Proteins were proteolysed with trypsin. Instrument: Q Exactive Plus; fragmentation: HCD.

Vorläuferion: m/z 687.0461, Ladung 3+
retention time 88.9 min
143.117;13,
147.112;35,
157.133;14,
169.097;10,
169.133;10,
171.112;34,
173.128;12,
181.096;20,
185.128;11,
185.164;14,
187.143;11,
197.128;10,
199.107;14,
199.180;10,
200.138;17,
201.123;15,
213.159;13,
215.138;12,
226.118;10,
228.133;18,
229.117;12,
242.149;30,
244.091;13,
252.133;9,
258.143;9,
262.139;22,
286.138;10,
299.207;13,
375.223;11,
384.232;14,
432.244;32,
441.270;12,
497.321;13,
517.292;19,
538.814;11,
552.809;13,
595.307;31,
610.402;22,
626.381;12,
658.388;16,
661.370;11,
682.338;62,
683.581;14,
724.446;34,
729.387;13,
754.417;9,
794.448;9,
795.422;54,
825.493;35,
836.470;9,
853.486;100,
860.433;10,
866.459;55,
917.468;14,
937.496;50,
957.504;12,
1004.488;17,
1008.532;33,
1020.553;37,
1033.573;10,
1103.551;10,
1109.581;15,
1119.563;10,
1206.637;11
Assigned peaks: 147.112: y1; 262.139: y2; 375.223: y3; 432.244: y4; 595.307: y5; 682.338: y6; 795.422: y7; 866.459: y8; 937.496: y9; 1008.532: y10; 1109.581: y11; 1206.637: y12; 228.133: b2; 384.232: b3; 497.321: b4; 610.402: b5; 724.446: b6; 853.486: b7; 1033.573: b9-H2O; 517.292: b9-H2O 2+; 552.809: b10-H2O 2+; 200.138: a2; 825.493: a7; 143.117: GL-CO internal; 157.133: AL-CO internal; 171.112: GL internal; 173.128: LS-CO internal; 181.096: PT-H2O internal; 185.128: AL internal; 199.107: PT internal; 201.123: LS internal; 229.117: LD internal; 244.091: NE internal; 286.138: GLD internal
Interpretation: VQRIINEPTAAALSYGLDK
Reliability: confident
Mods: none
Calculated mass: 2058.1110 Da
Precursor error: +2.7 ppm
Cleavages seen: 17 of 18
Residues the ladder does not order: V1-Q2